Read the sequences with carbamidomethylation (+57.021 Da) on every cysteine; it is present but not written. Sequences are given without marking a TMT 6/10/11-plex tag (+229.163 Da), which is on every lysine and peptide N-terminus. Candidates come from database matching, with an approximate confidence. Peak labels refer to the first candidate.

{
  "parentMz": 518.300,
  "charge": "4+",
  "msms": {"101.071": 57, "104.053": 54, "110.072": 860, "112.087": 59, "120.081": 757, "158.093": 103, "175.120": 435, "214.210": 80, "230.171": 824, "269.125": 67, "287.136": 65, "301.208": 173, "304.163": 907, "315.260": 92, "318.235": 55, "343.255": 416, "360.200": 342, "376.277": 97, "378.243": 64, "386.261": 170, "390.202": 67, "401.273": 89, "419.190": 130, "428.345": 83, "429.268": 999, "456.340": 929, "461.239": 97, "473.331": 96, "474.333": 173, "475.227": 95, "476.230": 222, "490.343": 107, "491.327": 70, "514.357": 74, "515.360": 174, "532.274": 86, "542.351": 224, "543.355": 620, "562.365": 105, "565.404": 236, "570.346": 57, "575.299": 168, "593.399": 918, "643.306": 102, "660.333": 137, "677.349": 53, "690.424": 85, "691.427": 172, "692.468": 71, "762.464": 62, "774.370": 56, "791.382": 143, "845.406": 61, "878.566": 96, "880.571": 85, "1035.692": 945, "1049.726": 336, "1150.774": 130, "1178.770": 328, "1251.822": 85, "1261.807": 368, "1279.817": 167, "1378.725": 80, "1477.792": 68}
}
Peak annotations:
  101.071 Q immonium
  104.053 M immonium
  110.072 H immonium
  112.087 R-NH3 immonium
  158.093 y1-NH3
  175.120 y1
  230.171 intact tag
  287.136 y2-NH3
  304.163 y2
  315.260 a1
  343.255 b1
  419.190 y3
  428.345 a2
  456.340 b2
  532.274 y4
  565.404 a3
  593.399 b3
  643.306 y5-NH3
  660.333 y5
  692.468 b4
  1049.726 b5
  1150.774 a6
  1178.770 b6
  1251.822 a7
  1261.807 b7-H2O
  1279.817 b7
  1378.725 y9
  1477.792 y10
Candidates, best first:
#1 LLHVKETMQIDER (99%)
Modified residues: only the fixed ones | Molecular formula: C85[13C]8H158N22[15N]2O26S | Calculated monoisotopic mass: 2069.1709 Da | Intensity explained: 54% | Residues whose order the peaks leave open: none

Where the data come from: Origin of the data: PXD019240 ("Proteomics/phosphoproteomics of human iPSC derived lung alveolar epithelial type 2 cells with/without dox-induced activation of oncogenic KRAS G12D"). This sample is of Homo sapiens origin. Sample details: strain: iPSC line with NKX2-1 GFP and SFTPC tdTomato reporters; material: iPSC-derived alveolar epithelial type 2 cells; genotype: doxycycline-inducible KRAS G12D in AAVS1; extract: whole proteome; tmt mix: doxycycline vs vehicle. Cleavage enzyme: trypsin. MS instrument: Q Exactive HF-X. Where isotope peaks gave a fragment's charge, it was converted to its singly charged m/z.